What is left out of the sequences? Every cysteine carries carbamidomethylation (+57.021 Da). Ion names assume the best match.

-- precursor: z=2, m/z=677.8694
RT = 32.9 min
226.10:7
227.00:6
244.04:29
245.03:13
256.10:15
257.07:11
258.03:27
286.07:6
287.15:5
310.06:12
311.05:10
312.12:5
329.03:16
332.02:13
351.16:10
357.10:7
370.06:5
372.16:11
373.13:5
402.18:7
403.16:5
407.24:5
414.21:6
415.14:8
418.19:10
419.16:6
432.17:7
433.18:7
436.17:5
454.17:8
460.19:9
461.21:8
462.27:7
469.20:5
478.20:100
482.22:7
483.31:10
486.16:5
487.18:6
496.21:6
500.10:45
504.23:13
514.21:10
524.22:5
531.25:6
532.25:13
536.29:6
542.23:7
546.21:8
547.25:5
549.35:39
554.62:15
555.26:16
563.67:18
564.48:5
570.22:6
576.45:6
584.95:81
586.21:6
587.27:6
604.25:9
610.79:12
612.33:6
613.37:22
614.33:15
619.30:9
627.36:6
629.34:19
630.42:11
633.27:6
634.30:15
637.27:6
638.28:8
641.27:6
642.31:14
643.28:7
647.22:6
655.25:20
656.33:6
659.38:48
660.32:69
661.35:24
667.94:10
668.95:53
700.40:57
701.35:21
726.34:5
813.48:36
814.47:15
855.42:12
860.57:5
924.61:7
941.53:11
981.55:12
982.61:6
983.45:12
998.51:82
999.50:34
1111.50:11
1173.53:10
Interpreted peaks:
ion	m/z
y2 +PK	244.04
y3 +K	372.16
y5 +EQ	629.34
y6 +A	700.40
y7 +I	813.48
y7 2+	407.24
y8 +Q	941.53
y9 +G	998.51
y10 2+ +V	549.35
y11 2+ +A	584.95
y12 2+ +D	642.31
b3 +ADA	258.03
b4 +V	357.10
b5 +G	414.21
b6 +Q	542.23
b7 +I	655.25
b8 +A	726.34
b9 +E	855.42
b10 +Q	983.45
b11 +K	1111.50
y2-H2O	226.10
y4-H2O	482.22
y5-NH3	612.33
b6-H2O	524.22
b7-H2O	637.27
b7-NH3	638.28
a4	329.03
a6	514.21
y4 or y9 2+	500.10
parent-H2O 2+	668.95
b7 isotope	656.33
y6 isotope	701.35
y7 isotope	814.47
y9 isotope	999.50
Proposed sequence: ADAVGQIAEQKPK
Est. probability: 99%
Mods: none; Formula: C58H99N17O20; Backbone bonds with an ion: 11 of 12; Organism: Thermaerobacillus caldiproteolyticus; Peptide ends: one end was not made by the enzyme; Residues the ladder does not order: P12-K13

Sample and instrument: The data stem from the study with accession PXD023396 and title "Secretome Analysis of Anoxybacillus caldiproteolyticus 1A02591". Organism(s): Thermaerobacillus caldiproteolyticus. Secreted proteases of a thermophilic deep-sea hydrothermal vent bacterium were surveyed to understand its role in organic nitrogen degradation. The strain was grown in casein medium and the culture supernatant proteome was analysed in a single run. Sample details: strain: 1A02591; material: culture supernatant (secretome); medium: casein medium (0.3% casein, 0.2% yeast extract, artificial seawater, pH 7.5); time: 12 h growth at 55°C; extract: TCA/acetone precipitated proteins, trypsin digest; genome: JAEILW000000000. Protein digestion was performed with trypsin. Fragmentation was carried out by CID, with LTQ Orbitrap Elite as the instrument. MS2 resolution: low (0.5 m/z tolerance).